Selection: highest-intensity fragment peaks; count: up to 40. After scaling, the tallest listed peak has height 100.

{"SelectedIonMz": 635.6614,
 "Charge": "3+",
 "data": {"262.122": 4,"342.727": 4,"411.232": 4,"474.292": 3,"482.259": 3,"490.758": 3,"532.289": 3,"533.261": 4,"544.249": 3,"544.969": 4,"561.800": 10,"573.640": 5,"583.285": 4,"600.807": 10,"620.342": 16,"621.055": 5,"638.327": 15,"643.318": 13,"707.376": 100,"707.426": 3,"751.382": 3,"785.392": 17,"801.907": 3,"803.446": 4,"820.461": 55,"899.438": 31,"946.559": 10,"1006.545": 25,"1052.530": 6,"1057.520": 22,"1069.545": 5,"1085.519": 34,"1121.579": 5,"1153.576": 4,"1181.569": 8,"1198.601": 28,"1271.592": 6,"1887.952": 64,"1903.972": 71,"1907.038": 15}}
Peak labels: 620.342 [y4] | 707.376 [y5 +S] | 820.461 [y6 +L] | 1006.545 [y7 +W] | 638.327 [b6] | 785.392 [b7 +F] | 899.438 [b8 +N] | 1085.519 [b9 +W] | 1198.601 [b10 +L] | 643.318 [b11++ +S] | 1181.569 [b10-NH3] | 1057.520 [a9]
Peptide call: THITNAFNWLSMK(+86.04)QK, probability 0.30; THITNAFNWLSMKQK(+86.04), probability 0.10
Neutral mass: 1903.962 Da

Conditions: Source species: Mus musculus. Conditions of this sample: material: kidney. Enzymatic digestion was performed using trypsin. Acquisition instrument: timsTOF Pro. Fragment peaks have been charge-reduced to 1+ wherever their charge could be determined.